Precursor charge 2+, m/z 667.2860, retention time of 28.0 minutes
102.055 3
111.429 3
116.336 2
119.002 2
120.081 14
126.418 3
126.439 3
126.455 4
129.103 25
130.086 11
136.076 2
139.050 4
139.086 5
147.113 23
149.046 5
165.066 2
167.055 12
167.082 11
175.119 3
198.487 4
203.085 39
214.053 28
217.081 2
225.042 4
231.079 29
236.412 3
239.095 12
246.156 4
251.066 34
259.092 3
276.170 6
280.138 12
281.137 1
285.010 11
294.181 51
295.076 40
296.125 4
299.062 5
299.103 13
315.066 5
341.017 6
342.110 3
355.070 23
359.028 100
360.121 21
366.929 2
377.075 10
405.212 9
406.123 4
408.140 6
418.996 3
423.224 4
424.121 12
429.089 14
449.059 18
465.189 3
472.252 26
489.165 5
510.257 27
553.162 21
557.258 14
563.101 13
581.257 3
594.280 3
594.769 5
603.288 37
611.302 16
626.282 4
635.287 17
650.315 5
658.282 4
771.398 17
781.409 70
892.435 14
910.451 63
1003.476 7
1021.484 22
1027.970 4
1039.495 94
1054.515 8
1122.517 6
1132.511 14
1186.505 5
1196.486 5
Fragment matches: 147.11 = y1, 294.18 = y2, 423.22 = y3, 510.26 = y4, 611.30 = y5, 781.41 = y7, 910.45 = y8, 1039.50 = y9, 295.08 = b2, 424.12 = b3, 553.16 = b4, 129.10 = y1-H2O, 130.09 = y1-NH3, 276.17 = y2-H2O, 405.21 = y3-H2O, 594.28 = y5-NH3, 650.32 = y6-H2O, 892.44 = y8-H2O, 1021.48 = y9-H2O, 231.08 = b2-CH4SO, 360.12 = b3-CH4SO, 489.17 = b4-CH4SO, 635.29 = parent-CH4SO++, 658.28 = parent-H2O++, 217.08 = int. SE, 259.09 = int. EE, 102.06 = Imm-E, 120.08 = Imm-F
Proposed peptide: M[Oxidation]M[Oxidation]EELGTSEFK [99%]
Modifications: oxidation on M1 and oxidation on M2 | Precursor mass error: -0.2 ppm | Cleavages seen: 8 of 10 | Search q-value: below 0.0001 | Observed mass: 1332.557 Da

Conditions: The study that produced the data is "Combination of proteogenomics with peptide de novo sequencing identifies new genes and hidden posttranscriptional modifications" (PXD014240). The sample was obtained from Sordaria macrospora. Sample conditions: strain: R19027 (wild type); genotype: wild type; genome: PRJNA391581; material: mycelium; time: 7 days; medium: BMM liquid medium; method: trypsin digestion, pH 8. The enzyme used for digestion was trypsin.